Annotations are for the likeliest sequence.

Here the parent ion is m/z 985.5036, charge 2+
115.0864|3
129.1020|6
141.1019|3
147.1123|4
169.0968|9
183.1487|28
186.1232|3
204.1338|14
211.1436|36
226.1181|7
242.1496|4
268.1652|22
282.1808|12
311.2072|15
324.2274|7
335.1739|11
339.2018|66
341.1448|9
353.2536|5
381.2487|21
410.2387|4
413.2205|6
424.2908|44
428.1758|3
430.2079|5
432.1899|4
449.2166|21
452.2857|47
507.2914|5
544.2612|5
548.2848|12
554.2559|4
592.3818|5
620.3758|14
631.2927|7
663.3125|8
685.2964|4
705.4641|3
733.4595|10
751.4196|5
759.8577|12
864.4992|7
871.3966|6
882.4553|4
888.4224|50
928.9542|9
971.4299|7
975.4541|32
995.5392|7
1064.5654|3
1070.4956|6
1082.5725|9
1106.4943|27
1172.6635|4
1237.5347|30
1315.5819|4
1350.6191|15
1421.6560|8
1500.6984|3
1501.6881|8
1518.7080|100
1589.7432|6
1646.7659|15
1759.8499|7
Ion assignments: 147.1123 -> y1 +K, 204.1338 -> y2 +G, 335.1739 -> y3 +M, 449.2166 -> y4 +N, 548.2848 -> y5 +V, 663.3125 -> y6 +D, 888.4224 -> y8 +PQ, 975.4541 -> y9 +S, 1106.4943 -> y10 +M, 1237.5347 -> y11 +M, 1350.6191 -> y12 +L, 1421.6560 -> y13 +A, 1518.7080 -> y14 +P, 759.8577 -> y14^2, 1589.7432 -> y15 +A, 1646.7659 -> y16 +G, 1759.8499 -> y17 +L, 928.9542 -> y18^2 +P, 211.1436 -> b2 +LP, 324.2274 -> b3 +L, 381.2487 -> b4 +G, 452.2857 -> b5 +A, 620.3758 -> b7 +PA, 733.4595 -> b8 +L, 864.4992 -> b9 +M, 995.5392 -> b10 +M, 1082.5725 -> b11 +S, 129.1020 -> y1-18, 186.1232 -> y2-18, 432.1899 -> y4-17, 871.3966 -> y8-17, 1500.6984 -> y14-18, 1501.6881 -> y14-17, 1064.5654 -> b11-18, 183.1487 -> a2, 353.2536 -> a4, 424.2908 -> a5, 592.3818 -> a7, 705.4641 -> a8, 141.1019 -> internal AP-28, 169.0968 -> internal AP, 226.1181 -> internal PQ, 242.1496 -> internal LGA, 268.1652 -> internal PLG, 282.1808 -> internal PAL, 339.2018 -> internal PLGA, 341.1448 -> internal PQD, 413.2205 -> internal PALM, 428.1758 -> internal SPQD, 507.2914 -> internal PLGAPA, 544.2612 -> internal PALMM, 554.2559 -> internal PQDVN, 631.2927 -> internal PALMMS, 685.2964 -> internal PQDVNM
ID: LPLGAPALMMSPQDVNMGK - 90%
Calculated mass: 1968.9835 Da; Precursor mass error: +4.6 ppm; Matched intensity: 94%; Neutral mass: 1968.993 Da

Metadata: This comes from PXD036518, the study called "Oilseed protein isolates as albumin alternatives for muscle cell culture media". Sample conditions: organism: Brassica napus; material: rapeseed protein isolate; extract: alkaline extraction, acid precipitation, soluble at pH 7.2, ultrafiltration 3 kDa. Protease for the digest: trypsin. Note that the data were acquired on Orbitrap Exploris 480 with HCD fragmentation.